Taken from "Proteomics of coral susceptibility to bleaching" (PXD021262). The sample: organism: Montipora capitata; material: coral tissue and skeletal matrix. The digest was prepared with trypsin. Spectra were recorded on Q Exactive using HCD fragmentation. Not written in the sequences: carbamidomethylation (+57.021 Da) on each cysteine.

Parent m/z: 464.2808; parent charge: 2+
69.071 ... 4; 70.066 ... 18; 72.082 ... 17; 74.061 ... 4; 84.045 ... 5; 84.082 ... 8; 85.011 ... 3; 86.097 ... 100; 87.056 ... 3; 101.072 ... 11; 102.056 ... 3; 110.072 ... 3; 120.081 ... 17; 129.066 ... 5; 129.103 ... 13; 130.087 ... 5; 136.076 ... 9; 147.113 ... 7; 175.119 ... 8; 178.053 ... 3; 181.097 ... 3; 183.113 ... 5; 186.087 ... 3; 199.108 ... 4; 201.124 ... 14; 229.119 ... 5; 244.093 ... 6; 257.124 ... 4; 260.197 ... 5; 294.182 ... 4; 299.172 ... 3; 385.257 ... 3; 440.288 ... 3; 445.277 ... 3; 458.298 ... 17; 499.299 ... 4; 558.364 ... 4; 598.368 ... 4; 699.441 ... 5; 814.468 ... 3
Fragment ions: [(147.113, "y1 +K"), (260.197, "y2 +I"), (458.298, "y4 +PT"), (699.441, "y7 +GAL"), (814.468, "y8 +D"), (229.119, "b2 +ID"), (129.103, "y1-H2O"), (130.087, "y1-NH3"), (440.288, "y4-H2O"), (201.124, "a2"), (101.072, "int GA-CO"), (129.066, "int GA"), (181.097, "int PT-H2O"), (199.108, "int PT"), (244.093, "int DGA"), (70.066, "immonium P"), (74.061, "immonium T"), (84.082, "immonium K-NH3"), (86.097, "immonium L/I")]
Peptide candidates:
  IDGALPTIK (0.99)
Modifications: none; Matched intensity: 68%; Observed mass: 926.547 Da; Residues whose order the peaks leave open: G3-L5, P6-T7